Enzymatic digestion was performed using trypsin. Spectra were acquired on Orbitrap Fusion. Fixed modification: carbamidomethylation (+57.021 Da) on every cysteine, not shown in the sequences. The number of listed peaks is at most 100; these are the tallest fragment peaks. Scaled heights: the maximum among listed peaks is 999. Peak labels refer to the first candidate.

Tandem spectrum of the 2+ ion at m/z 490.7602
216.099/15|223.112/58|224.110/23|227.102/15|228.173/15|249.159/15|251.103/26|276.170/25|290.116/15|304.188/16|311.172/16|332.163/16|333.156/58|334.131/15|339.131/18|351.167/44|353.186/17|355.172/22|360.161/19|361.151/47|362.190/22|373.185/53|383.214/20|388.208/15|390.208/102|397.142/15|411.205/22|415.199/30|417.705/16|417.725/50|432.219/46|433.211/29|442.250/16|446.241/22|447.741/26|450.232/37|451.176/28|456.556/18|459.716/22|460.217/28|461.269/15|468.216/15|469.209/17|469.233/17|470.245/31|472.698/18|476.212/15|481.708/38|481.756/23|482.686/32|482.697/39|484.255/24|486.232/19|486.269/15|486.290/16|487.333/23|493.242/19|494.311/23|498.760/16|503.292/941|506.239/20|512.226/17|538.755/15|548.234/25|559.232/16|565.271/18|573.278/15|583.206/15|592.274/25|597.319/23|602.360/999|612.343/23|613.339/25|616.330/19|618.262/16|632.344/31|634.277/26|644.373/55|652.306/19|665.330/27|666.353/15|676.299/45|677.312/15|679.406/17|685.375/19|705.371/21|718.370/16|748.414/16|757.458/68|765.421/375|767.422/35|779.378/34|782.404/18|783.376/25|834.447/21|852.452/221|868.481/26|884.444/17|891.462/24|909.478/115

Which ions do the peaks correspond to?
  276.170 y2 +TR
  390.208 y3 +N
  503.292 y4 +L
  602.360 y5 +V
  765.421 y6 +Y
  383.214 y6^2
  852.452 y7 +S
  909.478 y8 +G
  216.099 b3 +AGS
  373.185 y3-NH3
  486.269 y4-NH3
  834.447 y7-H2O
  417.725 y7-H2O^2
  891.462 y8-H2O
  446.241 y8-H2O^2
  361.151 b4-H2O
  460.217 b5-H2O
  481.756 p-H2O^2
  251.103 internal SY

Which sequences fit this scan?
AGSYVLNTR - 99%

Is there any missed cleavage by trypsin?
There are none.

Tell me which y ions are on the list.
y2, y3, y4, y5, y6, y7 and y8.